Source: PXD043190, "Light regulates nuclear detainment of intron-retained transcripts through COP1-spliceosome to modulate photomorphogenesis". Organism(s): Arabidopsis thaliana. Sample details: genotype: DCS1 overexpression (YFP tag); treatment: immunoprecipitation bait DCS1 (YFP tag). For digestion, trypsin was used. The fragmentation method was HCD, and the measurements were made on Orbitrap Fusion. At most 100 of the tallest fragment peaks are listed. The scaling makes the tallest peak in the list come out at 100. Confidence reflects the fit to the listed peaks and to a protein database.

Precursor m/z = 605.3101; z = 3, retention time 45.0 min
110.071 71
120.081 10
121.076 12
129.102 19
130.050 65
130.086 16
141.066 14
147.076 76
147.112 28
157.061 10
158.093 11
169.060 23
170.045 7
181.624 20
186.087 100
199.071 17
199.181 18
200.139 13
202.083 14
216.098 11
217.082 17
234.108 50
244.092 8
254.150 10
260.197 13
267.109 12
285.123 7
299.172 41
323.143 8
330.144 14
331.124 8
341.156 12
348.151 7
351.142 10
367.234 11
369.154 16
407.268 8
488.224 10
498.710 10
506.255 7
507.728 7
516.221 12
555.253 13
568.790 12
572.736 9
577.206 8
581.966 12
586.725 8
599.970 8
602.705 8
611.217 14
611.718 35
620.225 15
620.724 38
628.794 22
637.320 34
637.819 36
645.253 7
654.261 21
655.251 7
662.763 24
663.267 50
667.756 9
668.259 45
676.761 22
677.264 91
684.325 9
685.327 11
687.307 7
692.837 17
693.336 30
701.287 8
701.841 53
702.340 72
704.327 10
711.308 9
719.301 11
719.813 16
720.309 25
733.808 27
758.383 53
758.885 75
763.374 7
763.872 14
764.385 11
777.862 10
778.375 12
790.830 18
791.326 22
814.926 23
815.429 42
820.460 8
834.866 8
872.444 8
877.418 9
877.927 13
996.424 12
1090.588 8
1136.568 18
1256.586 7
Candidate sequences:
1) ANLIEHSNDRQEFLK, 99%
Mods: none | Formula: C78H124N24O26 | Calculated monoisotopic mass: 1812.9119 Da | Mass error: -1.9 ppm | Specificity: one end was not made by the enzyme | Residues the ladder does not order: A1-N2, S7-D9, R10-E12
Assignments: 110.07 H immonium | 120.08 F immonium | 129.10 y1-H2O | 130.09 y1-NH3 | 147.11 y1 | 158.09 a2 | 169.06 b2-NH3 | 186.09 b2 | 260.20 y2 | 299.17 b3 | 407.27 y3 | 568.79 y9^2+ | 637.32 y10^2+ | 637.82 y10^2+ iso1 | 692.84 y11-H2O^2+ | 693.34 y11-NH3^2+ | 701.84 y11^2+ | 702.34 y11^2+ iso1 | 704.33 b12^2+ | 758.38 y12^2+ | 758.89 y12^2+ iso1 | 777.86 b13^2+ | 814.93 y13^2+ | 815.43 y13^2+ iso1 | 820.46 y6 | 1136.57 y9